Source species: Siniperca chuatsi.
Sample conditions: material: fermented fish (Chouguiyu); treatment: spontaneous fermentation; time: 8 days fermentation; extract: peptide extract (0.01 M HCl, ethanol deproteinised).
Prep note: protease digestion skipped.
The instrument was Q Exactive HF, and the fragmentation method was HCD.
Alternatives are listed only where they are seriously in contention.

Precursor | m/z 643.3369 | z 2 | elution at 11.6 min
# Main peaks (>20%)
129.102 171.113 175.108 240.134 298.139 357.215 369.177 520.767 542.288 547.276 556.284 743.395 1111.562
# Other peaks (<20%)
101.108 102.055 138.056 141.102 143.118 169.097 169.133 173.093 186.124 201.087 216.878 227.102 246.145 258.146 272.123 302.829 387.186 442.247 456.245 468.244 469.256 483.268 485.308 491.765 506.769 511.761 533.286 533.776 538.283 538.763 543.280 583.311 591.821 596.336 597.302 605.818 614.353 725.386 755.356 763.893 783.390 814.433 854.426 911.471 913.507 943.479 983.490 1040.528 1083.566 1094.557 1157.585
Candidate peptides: {"KEVKEEPAEAVG": "almost certain"}
Modified residues: none
Precursor error: +2.4 ppm
Explained intensity: 68%
Backbone bonds with an ion: 9 of 11
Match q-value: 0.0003
Source protein: Troponin I (B9VJM2)
Position in protein: 141-152
Order not shown by the fragments: K1-E2, P7-A8
Peak labels: b10(2+) = 556.284 | b9(2+) = 520.767 | y2 = 175.108 | b10 = 1111.562 | internal AV = 171.113 | b10-H2O(2+) = 547.276 | internal PAEA = 369.177 | internal EPA = 298.139 | b3 = 357.215 | b6 = 743.395 | b2-H2O = 240.134 | b9 = 1040.528 | internal AV-CO = 143.118 | internal PA = 169.097 | b8(2+) = 456.245 | b11(2+) = 605.818 | internal AE = 201.087 | b9-H2O(2+) = 511.761 | imm. E = 102.055 | internal PAEAV = 468.244 | y6 = 543.280 | internal PA-CO = 141.102 | b2 = 258.146 | b4 = 485.308 | internal AE-CO = 173.093 | b5-H2O = 596.336 | b6-H2O = 725.386 | a1 = 101.108 | y3 = 246.145 | b5 = 614.353 | internal EP = 227.102 | internal AEA = 272.123 | a10 = 1083.566 | b11-NH3(2+) = 597.302 | internal KEE = 387.186